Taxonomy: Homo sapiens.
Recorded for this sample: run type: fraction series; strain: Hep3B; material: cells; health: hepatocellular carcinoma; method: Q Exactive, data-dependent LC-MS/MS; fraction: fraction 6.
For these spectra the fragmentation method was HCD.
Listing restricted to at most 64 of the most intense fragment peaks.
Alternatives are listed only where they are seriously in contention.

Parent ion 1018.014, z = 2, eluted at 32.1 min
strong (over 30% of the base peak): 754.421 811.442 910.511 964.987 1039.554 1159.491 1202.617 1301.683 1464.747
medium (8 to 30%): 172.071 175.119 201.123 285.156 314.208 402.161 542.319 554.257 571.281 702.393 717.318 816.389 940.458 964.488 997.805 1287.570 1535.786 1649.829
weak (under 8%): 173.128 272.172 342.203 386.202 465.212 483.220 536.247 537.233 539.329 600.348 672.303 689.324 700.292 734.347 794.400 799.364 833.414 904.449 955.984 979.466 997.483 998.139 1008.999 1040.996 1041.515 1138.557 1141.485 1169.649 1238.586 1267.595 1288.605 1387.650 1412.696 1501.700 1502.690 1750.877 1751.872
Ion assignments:
- 172.071: b2
- 175.119: y1
- 285.156: b3
- 386.202: b4
- 483.220: b5-NH3
- 554.257: b6-NH3
- 571.281: b6
- 600.348: y6
- 717.318: b7-NH3
- 734.347: b7
- 754.421: y8
- 811.442: y9
- 816.389: b8-NH3
- 833.414: b8
- 910.511: y10
- 1039.554: y11
- 1202.617: y12
- 1301.683: y13
- 1464.747: y14
- 1535.786: y15
- 1649.829: y16
- 1750.877: y17
- 1751.872: y17 isotope
Peptide: GNLTNAYVYEVGPGPGGITR [99%]
Modifications: none
Elemental formula: C90H139N25O29
Theoretical neutral mass: 2034.0171 Da
Intensity explained: 62%
Protein: Dimethyladenosine transferase 1, mitochondrial (TFB1M, Q8WVM0)
Residues: 52-71
Organism: Homo sapiens
Neutral mass: 2034.013 Da
Order not shown by the fragments: G1-N2, P13-G14, P15-T19